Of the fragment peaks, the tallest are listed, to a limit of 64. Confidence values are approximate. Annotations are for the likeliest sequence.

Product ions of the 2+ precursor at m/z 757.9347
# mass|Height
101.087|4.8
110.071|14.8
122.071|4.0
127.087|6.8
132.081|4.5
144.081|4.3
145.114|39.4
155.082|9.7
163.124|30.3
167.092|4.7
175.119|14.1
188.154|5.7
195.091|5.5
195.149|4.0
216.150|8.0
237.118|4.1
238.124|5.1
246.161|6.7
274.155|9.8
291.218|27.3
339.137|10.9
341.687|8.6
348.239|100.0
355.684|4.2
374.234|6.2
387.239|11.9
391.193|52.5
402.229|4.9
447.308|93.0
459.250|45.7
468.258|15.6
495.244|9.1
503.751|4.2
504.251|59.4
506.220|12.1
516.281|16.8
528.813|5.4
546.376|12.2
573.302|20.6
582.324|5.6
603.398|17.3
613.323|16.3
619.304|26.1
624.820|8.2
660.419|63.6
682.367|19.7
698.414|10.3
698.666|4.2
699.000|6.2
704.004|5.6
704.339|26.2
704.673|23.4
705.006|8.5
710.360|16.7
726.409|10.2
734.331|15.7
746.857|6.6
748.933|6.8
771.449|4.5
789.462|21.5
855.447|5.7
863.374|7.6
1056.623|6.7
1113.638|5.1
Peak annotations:
291.218	y1
348.239	y2
447.308	y3
546.376	y4
603.398	y5
660.419	y6
789.462	y7
1056.623	y10
528.813	y10^2+
1113.638	y11
216.150	b1
402.229	b2
459.250	b3
613.323	b5
726.409	b6
855.447	b7
771.449	y7-18
188.154	a1
374.234	a2
698.414	a6
748.933	prec-18^2+
127.087	internal GP-28
155.082	internal GP
Candidates, best first:
1. [iTRAQ4plex]-AWGPGLEGGVVGK[iTRAQ4plex] - 99%
Modifications: an iTRAQ 4-plex tag on the N-terminus and an iTRAQ 4-plex tag on K13; Formula: C64[13C]6H111N17[15N]2O18; Monoisotopic mass: 1513.8496 Da; Explained intensity: 47%; Bonds covered: 11 of 12; Protein match: Filamin-A (FLNA, P21333); Position in protein: 581-593; Taxon: Homo sapiens; Neutral mass: 1513.855 Da; Order not fixed by the main ion series: P4-G5

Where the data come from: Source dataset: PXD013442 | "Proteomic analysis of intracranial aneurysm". This one is from Homo sapiens. Recorded for this sample: material: brain vessel tissue; groups in itraq mix: control and three intracranial aneurysm subgroups (pooled). Proteins were proteolysed with trypsin. Instrument: LTQ Orbitrap (fragmentation by HCD).